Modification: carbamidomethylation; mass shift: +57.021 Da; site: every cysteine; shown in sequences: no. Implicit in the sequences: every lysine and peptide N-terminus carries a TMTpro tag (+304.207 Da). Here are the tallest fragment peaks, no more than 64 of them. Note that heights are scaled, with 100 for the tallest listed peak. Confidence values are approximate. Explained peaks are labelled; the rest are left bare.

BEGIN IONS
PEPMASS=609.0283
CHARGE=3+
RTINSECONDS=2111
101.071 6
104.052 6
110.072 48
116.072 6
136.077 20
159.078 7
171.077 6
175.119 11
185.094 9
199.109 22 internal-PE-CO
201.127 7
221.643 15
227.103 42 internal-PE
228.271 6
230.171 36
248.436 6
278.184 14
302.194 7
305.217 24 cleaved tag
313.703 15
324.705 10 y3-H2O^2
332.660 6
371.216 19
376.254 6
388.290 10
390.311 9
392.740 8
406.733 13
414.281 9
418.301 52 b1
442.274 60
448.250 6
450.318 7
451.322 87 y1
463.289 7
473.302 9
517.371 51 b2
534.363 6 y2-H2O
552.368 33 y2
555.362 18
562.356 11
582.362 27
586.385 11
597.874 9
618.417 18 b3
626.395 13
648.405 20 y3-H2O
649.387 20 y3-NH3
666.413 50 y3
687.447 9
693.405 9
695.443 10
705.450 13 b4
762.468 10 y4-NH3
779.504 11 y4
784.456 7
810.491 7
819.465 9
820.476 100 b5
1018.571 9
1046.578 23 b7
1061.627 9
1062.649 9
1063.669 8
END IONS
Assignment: LVTSDPEINTK [0.99]
Modifications: only the fixed ones
Monoisotopic mass: 1824.0490 Da
Error: +7.7 ppm
Matched intensity: 51%
Bonds covered: 9 of 10
Protein match: Nuclear migration protein nudC (Nudc, O35685)
Residues: 258-268
Taxon: Mus musculus

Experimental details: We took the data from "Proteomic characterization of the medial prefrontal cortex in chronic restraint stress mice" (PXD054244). Taxon: Mus musculus. Sample conditions: material: medial prefrontal cortex. Peptides were produced with trypsin as the protease. Recorded on Orbitrap Fusion Lumos.